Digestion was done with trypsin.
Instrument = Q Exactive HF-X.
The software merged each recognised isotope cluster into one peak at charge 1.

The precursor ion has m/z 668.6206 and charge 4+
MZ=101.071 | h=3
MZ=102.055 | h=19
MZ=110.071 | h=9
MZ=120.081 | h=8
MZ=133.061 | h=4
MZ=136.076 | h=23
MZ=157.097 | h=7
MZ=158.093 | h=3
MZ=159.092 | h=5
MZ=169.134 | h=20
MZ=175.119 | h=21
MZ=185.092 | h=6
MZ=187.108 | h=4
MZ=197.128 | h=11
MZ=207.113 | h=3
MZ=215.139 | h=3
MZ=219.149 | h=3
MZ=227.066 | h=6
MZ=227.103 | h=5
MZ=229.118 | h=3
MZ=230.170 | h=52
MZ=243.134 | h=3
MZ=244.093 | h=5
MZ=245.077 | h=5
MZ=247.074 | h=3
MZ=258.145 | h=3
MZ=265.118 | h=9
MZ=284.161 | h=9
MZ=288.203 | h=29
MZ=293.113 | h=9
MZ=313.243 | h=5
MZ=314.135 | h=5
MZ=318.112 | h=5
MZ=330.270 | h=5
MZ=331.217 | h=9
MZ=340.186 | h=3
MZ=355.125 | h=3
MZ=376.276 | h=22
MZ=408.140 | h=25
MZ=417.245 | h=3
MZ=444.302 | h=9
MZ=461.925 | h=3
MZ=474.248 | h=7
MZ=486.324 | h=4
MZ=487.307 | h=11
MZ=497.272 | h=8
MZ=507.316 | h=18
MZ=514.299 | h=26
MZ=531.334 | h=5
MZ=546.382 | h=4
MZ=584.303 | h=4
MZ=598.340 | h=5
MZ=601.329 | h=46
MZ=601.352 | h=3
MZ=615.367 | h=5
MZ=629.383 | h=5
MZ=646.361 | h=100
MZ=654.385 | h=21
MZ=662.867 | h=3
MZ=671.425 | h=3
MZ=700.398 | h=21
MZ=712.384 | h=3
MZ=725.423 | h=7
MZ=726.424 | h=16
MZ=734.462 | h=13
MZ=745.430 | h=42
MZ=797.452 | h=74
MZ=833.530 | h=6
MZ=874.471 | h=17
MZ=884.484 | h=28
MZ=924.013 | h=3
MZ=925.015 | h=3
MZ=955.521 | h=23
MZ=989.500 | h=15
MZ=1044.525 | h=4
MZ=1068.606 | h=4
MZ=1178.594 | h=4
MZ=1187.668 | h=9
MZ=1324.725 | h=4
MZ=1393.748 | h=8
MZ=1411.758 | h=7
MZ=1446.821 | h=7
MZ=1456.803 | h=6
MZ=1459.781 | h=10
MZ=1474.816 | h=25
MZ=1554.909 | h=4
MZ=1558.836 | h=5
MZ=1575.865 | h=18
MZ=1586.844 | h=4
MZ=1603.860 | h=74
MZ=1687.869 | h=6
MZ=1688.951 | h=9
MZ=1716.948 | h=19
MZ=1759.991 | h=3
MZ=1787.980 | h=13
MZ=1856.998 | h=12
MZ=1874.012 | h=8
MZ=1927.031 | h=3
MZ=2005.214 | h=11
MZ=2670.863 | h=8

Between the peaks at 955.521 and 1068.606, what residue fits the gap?
Here the gap is 113.085, a match for leucine or isoleucine (L/I) with its residue mass of 113.084.

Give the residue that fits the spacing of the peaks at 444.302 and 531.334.
The separation is 87.032, consistent with serine (S) at residue mass 87.032.

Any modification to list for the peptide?
Yes, list a TMT 6/10/11-plex tag on the N-terminus and a TMT 6/10/11-plex tag on K9.

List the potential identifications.
1. [TMT6plex]-TLSDVEDQK[TMT6plex]ELASPVSPELR, almost certain, 99%

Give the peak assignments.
{"101.071": "immonium Q", "102.055": "immonium E", "157.097": "int SP-CO", "158.093": "y1-NH3+", "169.134": "int PV-CO", "175.119": "y1+", "185.092": "int SP", "187.108": "int VS", "197.128": "int PV", "215.139": "int EL-CO", "227.066": "int ED-H2O", "227.103": "int PE", "229.118": "int VE", "230.170": "whole tag", "243.134": "int EL", "244.093": "int DQ", "245.077": "int ED", "284.161": "int SPV", "288.203": "y2+", "314.135": "int SPE", "331.217": "b1+", "340.186": "int PEL", "417.245": "y3+", "444.302": "b2+", "486.324": "int QK[TMT6plex]", "487.307": "int K[TMT6plex]E", "497.272": "y4-NH3+", "514.299": "y4+", "531.334": "b3+", "584.303": "y5-NH3+", "601.329": "y5+", "601.352": "int DQK[TMT6plex]", "615.367": "int QK[TMT6plex]E", "646.361": "b4+", "671.425": "int K[TMT6plex]ELA", "700.398": "y6+", "745.430": "b5+", "797.452": "y7+", "874.471": "b6+", "884.484": "y8+", "955.521": "y9+", "989.500": "b7+", "1068.606": "y10+", "1446.821": "a9+", "1456.803": "b9-H2O+", "1474.816": "b9+", "1554.909": "y12+", "1575.865": "a10+", "1586.844": "b10-NH3+", "1603.860": "b10+", "1688.951": "a11+", "1716.948": "b11+", "1759.991": "a12+", "1787.980": "b12+", "1856.998": "b13-H2O+", "1927.031": "y15+"}

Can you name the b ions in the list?
b1, b2, b3, b4, b5, b6, b7, b9, b10, b11 and b12.

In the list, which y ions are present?
y1, y2, y3, y4, y5, y6, y7, y8, y9, y10, y12 and y15.